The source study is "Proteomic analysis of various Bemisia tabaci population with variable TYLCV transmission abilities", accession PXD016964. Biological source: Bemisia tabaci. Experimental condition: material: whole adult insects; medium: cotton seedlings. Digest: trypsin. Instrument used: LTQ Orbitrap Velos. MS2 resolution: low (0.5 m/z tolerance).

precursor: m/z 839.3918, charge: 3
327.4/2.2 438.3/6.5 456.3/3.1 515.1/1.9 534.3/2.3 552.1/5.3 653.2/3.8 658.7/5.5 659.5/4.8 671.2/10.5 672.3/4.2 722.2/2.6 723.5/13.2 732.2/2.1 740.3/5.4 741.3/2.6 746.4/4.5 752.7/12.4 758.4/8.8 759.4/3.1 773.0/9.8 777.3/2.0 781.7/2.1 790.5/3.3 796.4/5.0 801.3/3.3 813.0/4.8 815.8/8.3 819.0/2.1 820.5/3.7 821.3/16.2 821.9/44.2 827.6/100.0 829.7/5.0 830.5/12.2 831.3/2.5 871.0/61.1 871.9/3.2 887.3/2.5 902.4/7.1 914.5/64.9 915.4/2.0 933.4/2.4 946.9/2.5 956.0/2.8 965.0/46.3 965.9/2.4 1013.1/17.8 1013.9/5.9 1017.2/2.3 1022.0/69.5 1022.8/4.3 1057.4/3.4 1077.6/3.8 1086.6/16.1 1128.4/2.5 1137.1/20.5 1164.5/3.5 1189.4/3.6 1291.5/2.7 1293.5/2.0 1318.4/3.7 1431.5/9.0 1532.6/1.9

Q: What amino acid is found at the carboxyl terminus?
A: Lysine (K)

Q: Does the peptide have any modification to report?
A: No.

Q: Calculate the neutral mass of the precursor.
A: The value is 2515.154 Da, the product of (m/z − 1.00728) and 3.

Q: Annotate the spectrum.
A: 534.3 y4 | 671.2 b6-18 | 723.5 y13^2+ | 758.4 b7-18 or y21^3+ | 773.0 y14^2+ | 801.3 y7 | 821.9 y15^2+ | 871.0 y16^2+ | 914.5 y17^2+ | 965.0 y18^2+ | 1013.1 y19-18^2+ | 1022.0 y19^2+ | 1057.4 y9 | 1086.6 y20^2+ | 1137.1 y21^2+

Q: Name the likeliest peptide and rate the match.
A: ENTENTSPVVESGDQKPAVEEEK (very high)